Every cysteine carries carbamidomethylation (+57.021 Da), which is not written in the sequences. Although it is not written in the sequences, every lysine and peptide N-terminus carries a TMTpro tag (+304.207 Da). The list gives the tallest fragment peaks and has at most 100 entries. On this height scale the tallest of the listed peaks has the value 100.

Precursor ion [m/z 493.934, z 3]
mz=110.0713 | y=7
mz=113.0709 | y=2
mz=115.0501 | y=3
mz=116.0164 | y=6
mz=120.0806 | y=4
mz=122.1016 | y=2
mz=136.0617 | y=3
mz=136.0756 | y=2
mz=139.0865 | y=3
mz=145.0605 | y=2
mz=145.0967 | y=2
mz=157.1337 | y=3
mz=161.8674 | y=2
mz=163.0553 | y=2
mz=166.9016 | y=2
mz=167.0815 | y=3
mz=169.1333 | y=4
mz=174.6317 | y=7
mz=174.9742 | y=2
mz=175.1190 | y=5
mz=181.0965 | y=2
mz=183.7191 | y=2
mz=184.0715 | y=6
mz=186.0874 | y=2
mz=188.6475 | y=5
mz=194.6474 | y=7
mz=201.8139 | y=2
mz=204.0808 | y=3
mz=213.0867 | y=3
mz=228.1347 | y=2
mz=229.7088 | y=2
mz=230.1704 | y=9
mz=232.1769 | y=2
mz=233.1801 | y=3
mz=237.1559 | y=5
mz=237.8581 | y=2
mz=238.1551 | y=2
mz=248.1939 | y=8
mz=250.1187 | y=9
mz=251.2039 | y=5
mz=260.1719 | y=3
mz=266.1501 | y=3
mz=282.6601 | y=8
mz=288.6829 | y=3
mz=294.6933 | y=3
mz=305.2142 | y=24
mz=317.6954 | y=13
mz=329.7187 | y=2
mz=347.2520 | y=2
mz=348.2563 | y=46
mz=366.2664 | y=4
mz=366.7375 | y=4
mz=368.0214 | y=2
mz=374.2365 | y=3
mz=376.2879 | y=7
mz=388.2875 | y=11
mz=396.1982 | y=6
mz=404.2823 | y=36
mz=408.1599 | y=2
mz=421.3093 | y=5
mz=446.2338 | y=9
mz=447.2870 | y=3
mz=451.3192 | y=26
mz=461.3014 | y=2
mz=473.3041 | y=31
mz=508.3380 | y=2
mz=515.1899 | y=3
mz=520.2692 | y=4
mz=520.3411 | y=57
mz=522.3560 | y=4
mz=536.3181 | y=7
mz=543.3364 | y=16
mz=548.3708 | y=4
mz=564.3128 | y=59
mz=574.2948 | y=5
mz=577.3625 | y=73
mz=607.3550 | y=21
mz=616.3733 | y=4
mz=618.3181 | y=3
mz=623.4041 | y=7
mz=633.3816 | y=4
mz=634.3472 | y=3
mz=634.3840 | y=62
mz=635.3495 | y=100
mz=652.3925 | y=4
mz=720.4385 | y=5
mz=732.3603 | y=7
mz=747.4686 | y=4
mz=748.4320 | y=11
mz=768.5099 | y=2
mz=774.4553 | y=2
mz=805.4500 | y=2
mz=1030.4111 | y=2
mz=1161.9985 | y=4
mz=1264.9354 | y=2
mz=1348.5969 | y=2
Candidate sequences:
1) VCALGGS(+79.97)K - 0.99
Formula: C48[13C]14H109N12[15N]4O20PS; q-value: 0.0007; Protein: WD repeat-containing protein 1 (Wdr1, Q5RKI0); Residues whose order the peaks leave open: none
Assignments: 635.3495 (b3+), 577.3625 (y3-H3PO4+), 634.3840 (y4-H3PO4+), 564.3128 (b2+), 520.3411 (y2-H3PO4+), 404.2823 (b1+), 451.3192 (y1+), 305.2142 (tag ion), 607.3550 (a3+), 317.6954 (y4-H3PO4++), 748.4320 (b4+), 536.3181 (a2+), 732.3603 (y4+), 376.2879 (a1+), 720.4385 (a4+), 747.4686 (y5-H3PO4+), 374.2365 (y5-H3PO4++), 115.0501 (int GG), 618.3181 (y2+), 228.1347 (int LGG), 805.4500 (b5+)

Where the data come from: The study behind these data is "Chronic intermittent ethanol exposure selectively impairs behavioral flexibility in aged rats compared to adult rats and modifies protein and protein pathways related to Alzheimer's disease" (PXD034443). Sampled organism(s): Rattus norvegicus. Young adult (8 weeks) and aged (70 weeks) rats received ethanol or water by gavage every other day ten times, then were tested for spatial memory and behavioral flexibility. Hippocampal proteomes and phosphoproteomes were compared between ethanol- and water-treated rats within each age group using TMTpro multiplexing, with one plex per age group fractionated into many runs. Recorded for this sample: material: hippocampus; time: aged (70 weeks old at start); extract: phosphopeptide enrichment; tmt mix: ethanol gavage and water gavage rats; fraction: 5. The sample was digested using trypsin. The mass spectrometer used for acquisition was Q Exactive HF.